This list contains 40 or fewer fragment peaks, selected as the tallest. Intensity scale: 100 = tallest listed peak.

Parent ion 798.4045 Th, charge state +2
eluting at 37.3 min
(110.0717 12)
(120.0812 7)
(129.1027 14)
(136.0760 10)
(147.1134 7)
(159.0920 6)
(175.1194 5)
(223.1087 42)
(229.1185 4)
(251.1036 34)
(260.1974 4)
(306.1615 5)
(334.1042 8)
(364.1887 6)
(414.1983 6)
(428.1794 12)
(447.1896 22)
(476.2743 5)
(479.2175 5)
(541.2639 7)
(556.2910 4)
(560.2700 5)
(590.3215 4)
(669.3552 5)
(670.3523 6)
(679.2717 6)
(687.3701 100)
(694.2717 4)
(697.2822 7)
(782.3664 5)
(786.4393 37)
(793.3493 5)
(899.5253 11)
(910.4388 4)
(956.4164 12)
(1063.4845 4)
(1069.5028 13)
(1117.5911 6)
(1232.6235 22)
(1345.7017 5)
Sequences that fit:
1. GGIDAIIYVSEGDMR - probable
Modifications: none | Theoretical neutral mass: 1594.7661 Da | Intensity explained: 12% | Cleavages seen: 6 of 14 | Source protein: Replication factor C small subunit (rfcS, Q6M044) | Residues: 182-196 | Residues the ladder does not order: G1-A5, V9-D13
Peak labels: 136.0760 (Imm-Y) | 175.1194 (y(1)) | 306.1615 (y(2)) | 414.1983 (b(5)) | 793.3493 (y(7)) | 956.4164 (y(8)) | 1069.5028 (y(9))

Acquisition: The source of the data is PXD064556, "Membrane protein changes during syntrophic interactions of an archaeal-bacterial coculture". Species in the dataset: Nitratidesulfovibrio vulgaris str. Hildenborough and Methanococcus maripaludis S2. The digestion used trypsin. The measurements used Orbitrap Exploris 480 as the mass spectrometer and HCD for fragmentation.